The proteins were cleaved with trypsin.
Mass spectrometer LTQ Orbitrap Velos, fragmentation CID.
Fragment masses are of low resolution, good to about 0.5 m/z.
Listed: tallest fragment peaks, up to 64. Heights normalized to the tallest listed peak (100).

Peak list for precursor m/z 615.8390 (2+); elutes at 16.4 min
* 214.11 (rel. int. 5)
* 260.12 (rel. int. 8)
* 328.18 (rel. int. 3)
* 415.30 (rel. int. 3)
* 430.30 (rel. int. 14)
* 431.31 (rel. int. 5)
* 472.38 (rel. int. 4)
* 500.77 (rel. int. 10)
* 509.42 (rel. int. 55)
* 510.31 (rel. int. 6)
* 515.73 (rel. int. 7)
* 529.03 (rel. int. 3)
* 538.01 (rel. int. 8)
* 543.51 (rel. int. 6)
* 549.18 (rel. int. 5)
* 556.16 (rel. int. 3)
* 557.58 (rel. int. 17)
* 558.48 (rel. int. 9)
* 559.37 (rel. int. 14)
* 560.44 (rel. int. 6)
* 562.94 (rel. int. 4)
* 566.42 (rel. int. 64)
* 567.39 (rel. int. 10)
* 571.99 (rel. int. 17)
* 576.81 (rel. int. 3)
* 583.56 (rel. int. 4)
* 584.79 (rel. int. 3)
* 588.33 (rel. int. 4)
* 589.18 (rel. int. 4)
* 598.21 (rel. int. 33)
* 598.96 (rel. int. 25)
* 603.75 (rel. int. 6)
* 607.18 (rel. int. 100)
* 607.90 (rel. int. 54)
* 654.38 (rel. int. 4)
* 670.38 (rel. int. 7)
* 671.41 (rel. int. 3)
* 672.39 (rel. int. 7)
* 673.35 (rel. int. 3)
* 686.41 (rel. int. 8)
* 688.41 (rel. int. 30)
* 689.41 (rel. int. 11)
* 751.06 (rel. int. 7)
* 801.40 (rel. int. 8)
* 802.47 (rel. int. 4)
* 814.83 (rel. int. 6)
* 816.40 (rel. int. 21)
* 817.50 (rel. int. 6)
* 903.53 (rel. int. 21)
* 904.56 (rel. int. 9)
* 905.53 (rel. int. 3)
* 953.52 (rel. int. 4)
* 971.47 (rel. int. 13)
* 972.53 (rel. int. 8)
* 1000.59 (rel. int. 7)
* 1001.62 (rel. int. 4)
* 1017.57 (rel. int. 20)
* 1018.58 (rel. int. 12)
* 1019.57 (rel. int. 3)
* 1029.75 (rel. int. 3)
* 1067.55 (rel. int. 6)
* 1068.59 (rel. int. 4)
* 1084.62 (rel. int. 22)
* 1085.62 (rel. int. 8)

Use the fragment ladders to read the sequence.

Precursor m/z 615.8390, charge 2+, neutral mass 1229.663 Da.

y ladder, read from the C-terminal end, beginning with water plus a proton (19.018):
y2 260.12: +241.10 = a gap, perhaps K/Q + L/I
y4 430.30: +170.18 = a gap, perhaps A + V, or G + L/I
y5 559.37: +129.07 = E
y6 688.41: +129.04 = E
y7 816.40: +127.99 = K/Q
y8 903.53: +87.13 = S
y9 1017.57: +114.04 = N
Last y ion to whole peptide (MH+): 213.10 = a gap, perhaps G + R, or N + V

b ladder as read from the N-terminus, with a proton (1.007) as the base:
b2 214.11: +213.10 = a gap, perhaps G + R, or N + V
b3 328.18: +114.07 = N
b4 415.30: +87.12 = S
b6 672.39: +257.09 = a gap, perhaps A + W, or E + K/Q, or R + T
b7 801.40: +129.01 = E
b9 971.47: +170.07 = a gap, perhaps A + V, or G + L/I
b10 1084.62: +113.15 = L/I
MH+ less water exceeds the last b ion by 128.04, corresponding to K/Q

That gives [213.10 Da]NS(K/Q)EE[170.07 Da]L(K/Q); these steps do not settle the rest. Mass does not tell L from I, so L stands for either.

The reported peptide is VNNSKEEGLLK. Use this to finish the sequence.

Gap 213.10 -> VN (213.111)
Gap 170.07 -> GL (170.106)
Total: 1229.662 Da calculated, 1229.663 Da from the precursor.

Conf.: high, 99%
Ion assignments: 260.12 y2 +LK | 430.30 y4 +GL | 559.37 y5 +E | 688.41 y6 +E | 816.40 y7 +K | 903.53 y8 +S | 1017.57 y9 +N | 509.42 y9 2+ | 566.42 y10 2+ +N | 214.11 b2 +VN | 328.18 b3 +N | 415.30 b4 +S | 672.39 b6 +KE | 801.40 b7 +E | 971.47 b9 +GL | 1084.62 b10 +L | 670.38 y6-H2O | 1000.59 y9-NH3 | 654.38 b6-H2O | 953.52 b9-H2O | 1067.55 b10-NH3 | 607.18 precursor-H2O 2+ | 431.31 y4 13C | 560.44 y5 13C | 673.35 b6 13C | 689.41 y6 13C | 802.47 b7 13C | 817.50 y7 13C | 904.56 y8 13C | 972.53 b9 13C | 1001.62 y9-NH3 13C | 1018.58 y9 13C | 1068.59 b10-NH3 13C | 1085.62 b10 13C